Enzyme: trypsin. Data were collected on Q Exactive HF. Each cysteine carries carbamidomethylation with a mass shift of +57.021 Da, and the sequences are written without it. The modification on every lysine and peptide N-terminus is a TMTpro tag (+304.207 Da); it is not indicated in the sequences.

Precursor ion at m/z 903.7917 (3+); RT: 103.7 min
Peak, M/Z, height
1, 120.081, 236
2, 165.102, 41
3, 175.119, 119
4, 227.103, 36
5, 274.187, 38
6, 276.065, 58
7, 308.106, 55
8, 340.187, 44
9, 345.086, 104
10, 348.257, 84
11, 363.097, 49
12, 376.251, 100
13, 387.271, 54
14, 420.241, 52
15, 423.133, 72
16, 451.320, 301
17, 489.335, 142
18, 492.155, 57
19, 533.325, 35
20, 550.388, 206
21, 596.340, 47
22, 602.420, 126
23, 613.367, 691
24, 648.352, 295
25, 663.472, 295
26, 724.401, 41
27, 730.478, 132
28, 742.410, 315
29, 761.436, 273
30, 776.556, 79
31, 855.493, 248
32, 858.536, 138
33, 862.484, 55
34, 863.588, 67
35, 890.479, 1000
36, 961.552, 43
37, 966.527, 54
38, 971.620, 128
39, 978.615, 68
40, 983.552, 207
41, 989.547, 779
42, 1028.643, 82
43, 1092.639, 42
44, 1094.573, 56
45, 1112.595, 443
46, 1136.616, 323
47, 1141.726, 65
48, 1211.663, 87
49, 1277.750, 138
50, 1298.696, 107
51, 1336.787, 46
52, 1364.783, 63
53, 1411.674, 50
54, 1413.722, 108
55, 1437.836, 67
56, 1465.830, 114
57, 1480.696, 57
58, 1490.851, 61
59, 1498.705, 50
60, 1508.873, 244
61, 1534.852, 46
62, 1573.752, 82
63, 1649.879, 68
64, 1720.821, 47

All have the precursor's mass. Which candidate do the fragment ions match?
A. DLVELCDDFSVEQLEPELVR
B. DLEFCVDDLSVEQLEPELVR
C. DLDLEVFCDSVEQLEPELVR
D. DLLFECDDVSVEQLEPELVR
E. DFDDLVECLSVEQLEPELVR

C
Totals of matched b and y ions: 15 for A, 14 for B, 22 for C, 14 for D and 13 for E.

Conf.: 99%
Fragment assignments:
890.479  b5
989.547  b6
613.367  y5
1112.595  y9
1136.616  b7
742.410  y6
648.352  b3
761.436  b4
855.493  y7
120.081  Imm-F
983.552  y8
175.119  y1
1413.722  y12
1298.696  y11
345.086  internal CDS-H2O
1211.663  y10
1573.752  y13
423.133  internal FCD
276.065  internal CD
1480.696  b10-H2O
308.106  internal FC
862.484  a5
387.271  y3
966.527  y8-NH3
420.241  b1
1498.705  b10
1411.674  b9
363.097  internal CDS
596.340  y5-NH3
1720.821  y14
340.187  internal LEP
961.552  a6
724.401  y6-H2O
274.187  y2
227.103  internal EP
533.325  b2